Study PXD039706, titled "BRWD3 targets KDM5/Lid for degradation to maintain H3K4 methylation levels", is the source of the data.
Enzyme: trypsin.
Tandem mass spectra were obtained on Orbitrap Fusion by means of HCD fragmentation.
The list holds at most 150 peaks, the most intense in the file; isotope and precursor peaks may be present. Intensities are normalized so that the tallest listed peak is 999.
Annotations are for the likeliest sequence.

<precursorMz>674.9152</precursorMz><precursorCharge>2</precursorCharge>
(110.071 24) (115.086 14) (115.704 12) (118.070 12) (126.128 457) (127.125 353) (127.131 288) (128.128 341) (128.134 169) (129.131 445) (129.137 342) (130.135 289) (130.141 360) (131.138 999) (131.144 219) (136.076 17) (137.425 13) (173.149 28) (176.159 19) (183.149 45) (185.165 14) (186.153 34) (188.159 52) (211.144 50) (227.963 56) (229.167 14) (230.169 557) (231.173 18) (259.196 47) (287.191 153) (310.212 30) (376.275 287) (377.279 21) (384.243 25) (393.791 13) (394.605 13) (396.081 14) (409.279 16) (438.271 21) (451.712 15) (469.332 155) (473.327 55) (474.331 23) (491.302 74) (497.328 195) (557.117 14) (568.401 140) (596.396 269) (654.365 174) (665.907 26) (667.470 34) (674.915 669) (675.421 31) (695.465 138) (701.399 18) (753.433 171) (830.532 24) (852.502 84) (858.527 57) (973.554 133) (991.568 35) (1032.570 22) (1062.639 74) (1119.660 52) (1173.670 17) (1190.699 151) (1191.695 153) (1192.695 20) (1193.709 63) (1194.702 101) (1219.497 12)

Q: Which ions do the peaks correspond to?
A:
tag reporter	131.138
p^2+	674.915
intact tag	230.169
tag reporter	126.128
tag reporter	129.131
tag reporter	130.141
tag reporter	127.125
tag reporter	129.137
tag reporter	128.128
tag reporter	130.135
tag reporter	127.131
y1	376.275
b4	596.396
tag reporter	131.144
b3	497.328
y3	654.365
y4	753.433
tag reporter	128.134
a3	469.332
b1	287.191
a4	568.401
b5	695.465
b7	973.554
y5	852.502
y2	491.302
y7	1062.639
b6	858.527
int. PL	211.144
a1	259.196
int. PL-28	183.149
a5	667.470
p^2+ M+1	675.421
int. PLV	310.212
p-18^2+	665.907
b2	384.243
a6	830.532
y1 M+1	377.279
intact tag M+1	231.173
imm Y	136.076
int. PLVV	409.279

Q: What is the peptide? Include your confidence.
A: (+229.16)-GPLVVYDK(+229.16)
Chance of being right: 0.99

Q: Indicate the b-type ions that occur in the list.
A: b1, b2, b3, b4, b5, b6 and b7.

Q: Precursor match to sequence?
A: The calculated m/z comes out at 674.9157, for an error of -0.7 ppm.

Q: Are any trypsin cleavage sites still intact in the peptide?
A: No missed sites.

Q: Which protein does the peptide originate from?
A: Large ribosomal subunit protein uL4 (RpL4, P09180), residues 209 to 216; the same sequence is also encoded elsewhere (other genes: 1).